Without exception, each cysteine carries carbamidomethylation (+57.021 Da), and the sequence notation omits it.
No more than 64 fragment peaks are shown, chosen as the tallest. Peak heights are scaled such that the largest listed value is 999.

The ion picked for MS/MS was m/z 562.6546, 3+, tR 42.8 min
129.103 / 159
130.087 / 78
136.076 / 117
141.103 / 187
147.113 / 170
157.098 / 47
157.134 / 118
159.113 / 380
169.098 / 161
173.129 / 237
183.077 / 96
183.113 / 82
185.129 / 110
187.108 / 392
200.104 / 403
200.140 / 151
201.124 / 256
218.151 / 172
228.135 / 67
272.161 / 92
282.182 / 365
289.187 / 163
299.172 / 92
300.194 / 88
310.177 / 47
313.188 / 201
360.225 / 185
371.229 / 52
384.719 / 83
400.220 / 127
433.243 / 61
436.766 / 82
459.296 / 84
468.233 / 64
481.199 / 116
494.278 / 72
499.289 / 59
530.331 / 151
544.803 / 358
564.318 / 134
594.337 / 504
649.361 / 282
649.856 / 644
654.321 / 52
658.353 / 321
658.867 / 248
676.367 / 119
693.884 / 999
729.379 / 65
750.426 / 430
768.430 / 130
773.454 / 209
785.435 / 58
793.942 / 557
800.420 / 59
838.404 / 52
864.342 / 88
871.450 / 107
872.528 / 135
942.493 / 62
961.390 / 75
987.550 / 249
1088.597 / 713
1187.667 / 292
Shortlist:
#1 VSLAQVTDVDKAVAAAK - 99%
Calculated monoisotopic mass: 1684.9359 Da
Mass error: +3.6 ppm
Intensity explained: 79%
Source protein: Cytosolic 10-formyltetrahydrofolate dehydrogenase (ALDH1L1, O75891)
Taxon: Homo sapiens
Precursor neutral mass: 1684.942 Da
Marked peaks:
129.103 / 159 y1-H2O
130.087 / 78 y1-NH3
136.076 / 117 ?
141.103 / 187 ?
147.113 / 170 y1
157.098 / 47 ?
157.134 / 118 internal LA-CO
159.113 / 380 a2
169.098 / 161 b2-H2O
173.129 / 237 ?
183.077 / 96 ?
183.113 / 82 ?
185.129 / 110 internal LA
187.108 / 392 b2
200.104 / 403 internal AQ
200.140 / 151 y2-H2O
201.124 / 256 y2-NH3
218.151 / 172 y2
228.135 / 67 internal QV
272.161 / 92 y3-NH3
282.182 / 365 b3-H2O
289.187 / 163 y3
299.172 / 92 internal AQV
300.194 / 88 b3
310.177 / 47 ?
313.188 / 201 internal LAQ
360.225 / 185 y4
371.229 / 52 b4
384.719 / 83 ?
400.220 / 127 internal SLAQ
433.243 / 61 ?
436.766 / 82 y9(2+)
459.296 / 84 y5
468.233 / 64 ?
481.199 / 116 ?
494.278 / 72 y10(2+)
499.289 / 59 b5
530.331 / 151 y6
544.803 / 358 y11(2+)
564.318 / 134 ?
594.337 / 504 y12(2+)
649.361 / 282 y13-H2O(2+)
649.856 / 644 y13-NH3(2+)
654.321 / 52 ?
658.353 / 321 ?
658.867 / 248 ?
676.367 / 119 ?
693.884 / 999 y14(2+)
729.379 / 65 ?
750.426 / 430 y15(2+)
768.430 / 130 ?
773.454 / 209 y8
785.435 / 58 y16-NH3(2+)
793.942 / 557 y16(2+)
800.420 / 59 ?
838.404 / 52 ?
864.342 / 88 ?
871.450 / 107 ?
872.528 / 135 y9
942.493 / 62 ?
961.390 / 75 ?
987.550 / 249 y10
1088.597 / 713 y11
1187.667 / 292 y12

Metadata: Organism: Homo sapiens. Peptide fragmentation: HCD.